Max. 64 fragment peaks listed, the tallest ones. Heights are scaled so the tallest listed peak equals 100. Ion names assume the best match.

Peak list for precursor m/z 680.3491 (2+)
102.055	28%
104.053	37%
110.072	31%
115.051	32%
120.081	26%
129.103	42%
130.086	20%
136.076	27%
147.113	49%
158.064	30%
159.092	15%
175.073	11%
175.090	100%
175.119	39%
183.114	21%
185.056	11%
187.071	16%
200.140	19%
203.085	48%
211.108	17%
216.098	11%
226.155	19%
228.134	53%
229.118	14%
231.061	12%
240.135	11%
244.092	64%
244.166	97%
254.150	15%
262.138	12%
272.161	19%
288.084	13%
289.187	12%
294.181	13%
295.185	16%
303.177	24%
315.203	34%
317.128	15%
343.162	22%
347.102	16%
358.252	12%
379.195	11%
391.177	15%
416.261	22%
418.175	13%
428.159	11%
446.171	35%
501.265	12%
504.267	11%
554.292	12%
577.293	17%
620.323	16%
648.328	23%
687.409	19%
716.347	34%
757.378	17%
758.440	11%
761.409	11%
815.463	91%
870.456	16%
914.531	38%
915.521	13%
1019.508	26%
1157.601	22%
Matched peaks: 147.113 -> y1+ +K; 244.166 -> y2+ +P; 315.203 -> y3+ +A; 687.409 -> y7+; 758.440 -> y8+ +A; 815.463 -> y9+ +G; 914.531 -> y10+ +V; 203.085 -> b2+ +CV; 317.128 -> b4+ +GG; 446.171 -> b5+ +E; 129.103 -> y1-H2O+; 130.086 -> y1-NH3+; 226.155 -> y2-H2O+; 428.159 -> b5-H2O+; 175.090 -> a2+; 418.175 -> a5+; 228.134 -> internal-VGA; 244.092 -> internal-GGE; 254.150 -> internal-SAL-H2O; 272.161 -> internal-SAL; 343.162 -> internal-VGGE; 102.055 -> E immonium
Sequence: CVGGEVGATSALAPK, probability 0.99
Modifications: none
Formula: C57H98N16O20S
Theoretical neutral mass: 1358.6864 Da
Error: -2.0 ppm
Intensity explained: 52%

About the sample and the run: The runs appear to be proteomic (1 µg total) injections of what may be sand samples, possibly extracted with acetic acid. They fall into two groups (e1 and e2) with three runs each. Digested with trypsin. Fragmentation was carried out by HCD.